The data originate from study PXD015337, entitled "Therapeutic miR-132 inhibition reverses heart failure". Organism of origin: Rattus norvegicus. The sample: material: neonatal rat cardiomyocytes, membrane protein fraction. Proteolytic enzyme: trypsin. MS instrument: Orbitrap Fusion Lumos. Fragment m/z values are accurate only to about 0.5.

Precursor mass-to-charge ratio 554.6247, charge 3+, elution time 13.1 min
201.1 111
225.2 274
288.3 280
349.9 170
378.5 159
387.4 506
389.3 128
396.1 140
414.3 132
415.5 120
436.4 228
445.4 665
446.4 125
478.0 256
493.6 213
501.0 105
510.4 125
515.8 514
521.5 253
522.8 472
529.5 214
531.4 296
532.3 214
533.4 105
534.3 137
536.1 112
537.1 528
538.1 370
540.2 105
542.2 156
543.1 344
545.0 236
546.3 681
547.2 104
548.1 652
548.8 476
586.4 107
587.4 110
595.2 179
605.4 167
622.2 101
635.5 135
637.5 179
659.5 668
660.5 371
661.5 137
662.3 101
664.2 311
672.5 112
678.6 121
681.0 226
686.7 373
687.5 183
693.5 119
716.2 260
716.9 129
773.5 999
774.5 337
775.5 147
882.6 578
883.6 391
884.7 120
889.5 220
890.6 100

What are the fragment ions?
y3 (389.3), y5 (605.4), y7 (773.5), y7++ (387.4), b5 (531.4), b6 (659.5), b8 (889.5), b8++ (445.4), b10++ (529.5), b12++ (637.5), y5-H2O (587.4), precursor-H2O+++ (548.8), b6 iso1 (660.5), y7 iso1 (774.5), b8 iso1 (890.6)

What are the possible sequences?
RGGPYKTEPATDLTR (secure)

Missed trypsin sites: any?
Cleavage was missed after R1 and K6, for a total of 2.

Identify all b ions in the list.
b5, b6, b8, b10 and b12.

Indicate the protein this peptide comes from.
Lanosterol synthase (Lss, P48450), residues 10 to 24.